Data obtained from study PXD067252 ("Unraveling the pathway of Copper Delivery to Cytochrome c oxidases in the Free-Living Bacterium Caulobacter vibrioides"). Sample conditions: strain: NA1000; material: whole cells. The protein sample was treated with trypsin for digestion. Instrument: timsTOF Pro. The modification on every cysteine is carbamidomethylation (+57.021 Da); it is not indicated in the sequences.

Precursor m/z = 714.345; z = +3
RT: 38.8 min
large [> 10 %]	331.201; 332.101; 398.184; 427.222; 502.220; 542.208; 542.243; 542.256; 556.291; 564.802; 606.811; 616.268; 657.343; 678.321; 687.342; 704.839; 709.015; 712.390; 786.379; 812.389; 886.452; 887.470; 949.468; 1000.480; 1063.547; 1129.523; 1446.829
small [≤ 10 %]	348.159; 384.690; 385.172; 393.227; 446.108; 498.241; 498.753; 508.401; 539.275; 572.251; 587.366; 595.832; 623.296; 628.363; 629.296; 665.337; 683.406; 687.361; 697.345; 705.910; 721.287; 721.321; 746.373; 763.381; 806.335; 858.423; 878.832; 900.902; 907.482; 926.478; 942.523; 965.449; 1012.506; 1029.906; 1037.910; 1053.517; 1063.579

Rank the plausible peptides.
{"RDTENVPLSEDVETYFAR": "99%"}

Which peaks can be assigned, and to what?
m/z 786.379: y6
m/z 657.343: y5
m/z 616.268: b5
m/z 542.243: PLSED internal
m/z 502.220: b4
m/z 1000.480: y8
m/z 812.389: b7
m/z 556.291: y4
m/z 704.839: y12-H2O 2+
m/z 678.321: b12 2+
m/z 398.184: b7-NH3 2+
m/z 1129.523: y9
m/z 427.222: PLSE internal
m/z 393.227: y3
m/z 384.690: y6-H2O 2+
m/z 1012.506: b9
m/z 763.381: y13 2+
m/z 498.241: b9-NH3 2+

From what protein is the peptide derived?
site-specific DNA-methyltransferase (adenine-specific) (CCNA_00656, A0A0H3C6A9), residues 534 to 551.

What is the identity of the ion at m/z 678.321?
The peak at m/z 678.321 belongs to b12 2+, i.e. the first 12 residues (RDTENVPLSEDV), charge 2+.

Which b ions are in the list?
b4, b5, b7, b9 and b12.

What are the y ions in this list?
y3, y4, y5, y6, y8, y9 and y13.